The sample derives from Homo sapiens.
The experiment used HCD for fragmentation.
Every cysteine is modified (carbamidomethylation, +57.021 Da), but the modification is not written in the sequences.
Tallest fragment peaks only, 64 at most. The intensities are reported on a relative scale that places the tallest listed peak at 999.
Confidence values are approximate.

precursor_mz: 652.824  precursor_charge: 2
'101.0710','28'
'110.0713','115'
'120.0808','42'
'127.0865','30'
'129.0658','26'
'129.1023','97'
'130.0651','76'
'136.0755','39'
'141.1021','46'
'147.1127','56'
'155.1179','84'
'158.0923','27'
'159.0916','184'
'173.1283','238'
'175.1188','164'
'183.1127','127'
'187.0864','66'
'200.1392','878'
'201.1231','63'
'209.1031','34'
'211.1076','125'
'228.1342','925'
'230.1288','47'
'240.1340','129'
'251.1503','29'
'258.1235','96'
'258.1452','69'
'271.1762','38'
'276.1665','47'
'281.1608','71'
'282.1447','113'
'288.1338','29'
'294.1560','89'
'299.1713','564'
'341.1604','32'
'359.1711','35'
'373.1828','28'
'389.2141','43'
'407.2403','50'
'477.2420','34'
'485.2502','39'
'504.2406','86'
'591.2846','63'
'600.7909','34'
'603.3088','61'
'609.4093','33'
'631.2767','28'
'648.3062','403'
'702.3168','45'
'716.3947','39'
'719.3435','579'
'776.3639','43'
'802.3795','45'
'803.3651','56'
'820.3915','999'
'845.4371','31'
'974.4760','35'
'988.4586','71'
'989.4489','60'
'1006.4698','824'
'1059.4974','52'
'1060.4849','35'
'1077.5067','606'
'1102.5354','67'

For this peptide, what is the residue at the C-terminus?
Arginine, i.e. R.

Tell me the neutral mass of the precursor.
1303.633 Da; that is (m/z − 1.00728) times 2.

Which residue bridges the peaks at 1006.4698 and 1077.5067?
The residue mass of alanine (A) is 71.0371, which matches the gap of 71.0369.

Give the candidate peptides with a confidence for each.
NLAWTAGSNNTR
Assignment confidence: 99%
Runners-up: none close

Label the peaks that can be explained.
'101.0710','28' [int AG-CO]
'110.0713','115' [unknown]
'120.0808','42' [unknown]
'127.0865','30' [unknown]
'129.0658','26' [int AG]
'129.1023','97' [unknown]
'130.0651','76' [unknown]
'136.0755','39' [unknown]
'141.1021','46' [unknown]
'147.1127','56' [unknown]
'155.1179','84' [unknown]
'158.0923','27' [y1-NH3]
'159.0916','184' [imm(W)]
'173.1283','238' [unknown]
'175.1188','164' [y1]
'183.1127','127' [unknown]
'187.0864','66' [unknown]
'200.1392','878' [a2]
'201.1231','63' [unknown]
'209.1031','34' [unknown]
'211.1076','125' [b2-NH3]
'228.1342','925' [b2]
'230.1288','47' [int AW-CO]
'240.1340','129' [unknown]
'251.1503','29' [unknown]
'258.1235','96' [int AW]
'258.1452','69' [unknown]
'271.1762','38' [a3]
'276.1665','47' [y2]
'281.1608','71' [b3-H2O]
'282.1447','113' [b3-NH3]
'288.1338','29' [int WT]
'294.1560','89' [unknown]
'299.1713','564' [b3]
'341.1604','32' [int AWT-H2O]
'359.1711','35' [int AWT]
'373.1828','28' [y3-NH3]
'389.2141','43' [unknown]
'407.2403','50' [unknown]
'477.2420','34' [unknown]
'485.2502','39' [b4]
'504.2406','86' [unknown]
'591.2846','63' [y5]
'600.7909','34' [unknown]
'603.3088','61' [unknown]
'609.4093','33' [unknown]
'631.2767','28' [y6-NH3]
'648.3062','403' [y6]
'702.3168','45' [y7-NH3]
'716.3947','39' [unknown]
'719.3435','579' [y7]
'776.3639','43' [unknown]
'802.3795','45' [y8-H2O]
'803.3651','56' [y8-NH3]
'820.3915','999' [y8]
'845.4371','31' [unknown]
'974.4760','35' [unknown]
'988.4586','71' [y9-H2O]
'989.4489','60' [y9-NH3]
'1006.4698','824' [y9]
'1059.4974','52' [y10-H2O]
'1060.4849','35' [y10-NH3]
'1077.5067','606' [y10]
'1102.5354','67' [unknown]

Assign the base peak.
m/z: 820.3915 | Ion: y8 | Description: the last 8 residues (TAGSNNTR), charge 1+